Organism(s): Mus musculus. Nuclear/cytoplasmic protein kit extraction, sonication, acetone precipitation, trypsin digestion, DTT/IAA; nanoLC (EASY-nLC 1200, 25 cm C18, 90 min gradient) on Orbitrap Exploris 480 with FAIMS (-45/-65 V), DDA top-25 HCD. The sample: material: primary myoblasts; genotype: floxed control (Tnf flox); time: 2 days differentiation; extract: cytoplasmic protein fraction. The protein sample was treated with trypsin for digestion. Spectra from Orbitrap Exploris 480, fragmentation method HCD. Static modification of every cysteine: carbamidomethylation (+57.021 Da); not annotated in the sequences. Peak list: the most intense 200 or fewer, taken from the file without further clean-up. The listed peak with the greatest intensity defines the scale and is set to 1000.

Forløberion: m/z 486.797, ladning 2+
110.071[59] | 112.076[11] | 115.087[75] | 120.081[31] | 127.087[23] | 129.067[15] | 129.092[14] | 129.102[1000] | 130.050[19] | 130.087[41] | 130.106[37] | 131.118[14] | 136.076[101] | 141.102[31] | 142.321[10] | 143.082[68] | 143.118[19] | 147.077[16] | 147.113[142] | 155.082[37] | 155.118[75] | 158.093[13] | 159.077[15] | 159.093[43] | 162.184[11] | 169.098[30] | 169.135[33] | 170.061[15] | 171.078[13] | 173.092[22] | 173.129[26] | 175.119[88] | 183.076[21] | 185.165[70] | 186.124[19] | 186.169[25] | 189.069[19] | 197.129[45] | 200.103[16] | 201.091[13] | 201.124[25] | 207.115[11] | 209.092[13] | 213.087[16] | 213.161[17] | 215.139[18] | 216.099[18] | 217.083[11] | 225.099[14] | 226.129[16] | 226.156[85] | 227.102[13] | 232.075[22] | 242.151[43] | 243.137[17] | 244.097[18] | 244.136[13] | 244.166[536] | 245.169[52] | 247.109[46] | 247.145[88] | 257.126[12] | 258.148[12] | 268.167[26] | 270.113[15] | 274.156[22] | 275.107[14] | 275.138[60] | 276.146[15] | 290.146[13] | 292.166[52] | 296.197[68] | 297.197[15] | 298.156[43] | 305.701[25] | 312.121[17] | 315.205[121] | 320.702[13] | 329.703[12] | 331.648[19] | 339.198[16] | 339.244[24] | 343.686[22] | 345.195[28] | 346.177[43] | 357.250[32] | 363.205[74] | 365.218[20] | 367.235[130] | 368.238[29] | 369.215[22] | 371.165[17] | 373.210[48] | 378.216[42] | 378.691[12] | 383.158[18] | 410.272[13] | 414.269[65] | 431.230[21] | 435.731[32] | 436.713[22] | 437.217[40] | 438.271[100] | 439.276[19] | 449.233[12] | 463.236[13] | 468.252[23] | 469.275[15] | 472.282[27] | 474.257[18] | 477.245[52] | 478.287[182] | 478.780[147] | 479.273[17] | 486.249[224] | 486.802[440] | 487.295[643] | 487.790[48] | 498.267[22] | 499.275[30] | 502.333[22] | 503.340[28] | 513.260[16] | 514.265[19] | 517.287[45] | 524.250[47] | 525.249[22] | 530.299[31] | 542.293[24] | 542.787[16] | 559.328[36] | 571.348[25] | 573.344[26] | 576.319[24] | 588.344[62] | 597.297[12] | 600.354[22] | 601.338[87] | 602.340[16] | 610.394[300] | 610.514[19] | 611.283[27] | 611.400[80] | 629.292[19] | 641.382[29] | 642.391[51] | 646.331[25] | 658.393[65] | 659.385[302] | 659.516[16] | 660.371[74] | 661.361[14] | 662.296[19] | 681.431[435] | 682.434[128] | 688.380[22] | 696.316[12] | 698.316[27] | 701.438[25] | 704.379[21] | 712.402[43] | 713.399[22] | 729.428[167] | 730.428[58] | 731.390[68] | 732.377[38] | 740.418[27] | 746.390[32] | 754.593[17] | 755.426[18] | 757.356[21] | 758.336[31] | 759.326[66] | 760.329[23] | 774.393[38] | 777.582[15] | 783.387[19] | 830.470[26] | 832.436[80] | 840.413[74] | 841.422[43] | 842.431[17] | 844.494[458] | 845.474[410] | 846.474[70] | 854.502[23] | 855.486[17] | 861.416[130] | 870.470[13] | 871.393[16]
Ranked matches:
1. KYAPVVAPK: 99%
Calculated monoisotopic mass: 971.5804 Da
Backbone bonds with an ion: 7 of 8
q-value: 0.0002
Neutral mass: 971.579 Da
Peak labels: y1+ 147.113 | y2+ 244.166 | y3+ 315.205 | y4+ 414.269 | y6+ 610.394 | y6++ 305.701 | y7+ 681.431 | y8+ 844.494 | b2+ 292.166 | b3+ 363.205 | b5+ 559.328 | b6+ 658.393 | b6++ 329.703 | b7+ 729.428 | b7++ 365.218 | y1-H2O+ 129.102 | y1-NH3+ 130.087 | y2-H2O+ 226.156 | b2-H2O+ 274.156 | b2-NH3+ 275.138 | b3-H2O+ 345.195 | b3-NH3+ 346.177 | b5-NH3+ 542.293 | b7-NH3+ 712.402 | a7+ 701.438 | precursor-NH3++ 478.287 | precursor++ 486.802 | int APV 268.167 | int PVV 296.197 | int APVV 367.235 | int YAPV 431.230 | Imm-Y 136.076 | y1-H2O+ M+1 130.106 | y2+ M+1 245.169 | int PVV M+1 297.197 | int APVV M+1 368.238 | y6+ M+1 611.400 | y7+ M+1 682.434 | b7+ M+1 730.428